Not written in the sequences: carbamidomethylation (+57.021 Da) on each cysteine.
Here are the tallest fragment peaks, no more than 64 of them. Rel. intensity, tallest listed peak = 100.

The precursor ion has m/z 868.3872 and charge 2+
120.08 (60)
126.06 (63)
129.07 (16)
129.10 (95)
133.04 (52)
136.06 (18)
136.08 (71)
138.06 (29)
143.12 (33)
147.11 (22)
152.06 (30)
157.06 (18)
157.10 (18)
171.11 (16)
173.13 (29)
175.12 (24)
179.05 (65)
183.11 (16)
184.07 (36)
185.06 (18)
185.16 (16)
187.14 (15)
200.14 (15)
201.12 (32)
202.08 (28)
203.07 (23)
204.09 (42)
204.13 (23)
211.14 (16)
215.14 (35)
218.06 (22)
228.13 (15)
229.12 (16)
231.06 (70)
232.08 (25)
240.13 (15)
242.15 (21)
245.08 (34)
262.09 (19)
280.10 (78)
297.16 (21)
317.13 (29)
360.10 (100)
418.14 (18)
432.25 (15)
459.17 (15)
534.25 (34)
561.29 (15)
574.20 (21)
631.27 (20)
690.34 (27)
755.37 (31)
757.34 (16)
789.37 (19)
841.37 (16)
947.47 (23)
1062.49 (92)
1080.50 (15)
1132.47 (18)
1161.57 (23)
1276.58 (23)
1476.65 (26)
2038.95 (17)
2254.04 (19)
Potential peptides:
1) CAGEVSAAASNNICGVGV [40%]
Measured neutral mass: 1734.760 Da
Interpreted peaks:
120.08 (60) ?
126.06 (63) ?
129.07 (16) ?
129.10 (95) ?
133.04 (52) a1
136.06 (18) ?
136.08 (71) ?
138.06 (29) ?
143.12 (33) ?
147.11 (22) ?
152.06 (30) ?
157.06 (18) ?
157.10 (18) y2-H2O
171.11 (16) ?
173.13 (29) ?
175.12 (24) ?
179.05 (65) ?
183.11 (16) ?
184.07 (36) ?
185.06 (18) ?
185.16 (16) ?
187.14 (15) ?
200.14 (15) ?
201.12 (32) ?
202.08 (28) ?
203.07 (23) ?
204.09 (42) ?
204.13 (23) ?
211.14 (16) ?
215.14 (35) ?
218.06 (22) ?
228.13 (15) ?
229.12 (16) ?
231.06 (70) ?
232.08 (25) b2
240.13 (15) ?
242.15 (21) ?
245.08 (34) ?
262.09 (19) ?
280.10 (78) ?
297.16 (21) ?
317.13 (29) ?
360.10 (100) ?
418.14 (18) b4
432.25 (15) ?
459.17 (15) ?
534.25 (34) ?
561.29 (15) ?
574.20 (21) ?
631.27 (20) ?
690.34 (27) ?
755.37 (31) ?
757.34 (16) ?
789.37 (19) ?
841.37 (16) ?
947.47 (23) ?
1062.49 (92) ?
1080.50 (15) ?
1132.47 (18) b12
1161.57 (23) ?
1276.58 (23) ?
1476.65 (26) ?
2038.95 (17) ?
2254.04 (19) ?

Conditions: The sample derives from Mus musculus. The peptides result from digestion with trypsin. Instrument | timsTOF. The peak lists were processed by MaxQuant, which moves fragments of known charge to their 1+ m/z.